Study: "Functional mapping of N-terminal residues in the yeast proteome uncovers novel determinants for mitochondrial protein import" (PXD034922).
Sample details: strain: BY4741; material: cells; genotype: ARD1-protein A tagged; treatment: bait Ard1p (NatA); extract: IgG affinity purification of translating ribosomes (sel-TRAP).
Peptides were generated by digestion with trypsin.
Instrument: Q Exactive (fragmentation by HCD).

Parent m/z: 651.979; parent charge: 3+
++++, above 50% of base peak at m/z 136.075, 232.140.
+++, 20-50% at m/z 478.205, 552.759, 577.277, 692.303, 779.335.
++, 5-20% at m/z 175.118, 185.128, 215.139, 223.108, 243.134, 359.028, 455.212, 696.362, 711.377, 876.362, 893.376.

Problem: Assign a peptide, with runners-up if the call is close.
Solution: ELIQETIYANSDVMDGR
Probability correct: 0.99
Other possibilities: none in contention

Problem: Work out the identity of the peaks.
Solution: 136.075: Y immonium | 232.140: y2 | 577.277: y5 | 692.303: y6 | 478.205: y4 | 779.335: y7 | 215.139: a2 | 175.118: y1 | 893.376: y8 | 243.134: b2 | 696.362: b6-H2O

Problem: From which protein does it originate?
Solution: Protein SMY2 (SMY2, P32909), residues 674 to 690.

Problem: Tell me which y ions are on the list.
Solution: y1, y2, y4, y5, y6, y7 and y8.

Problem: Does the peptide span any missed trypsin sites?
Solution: It has none.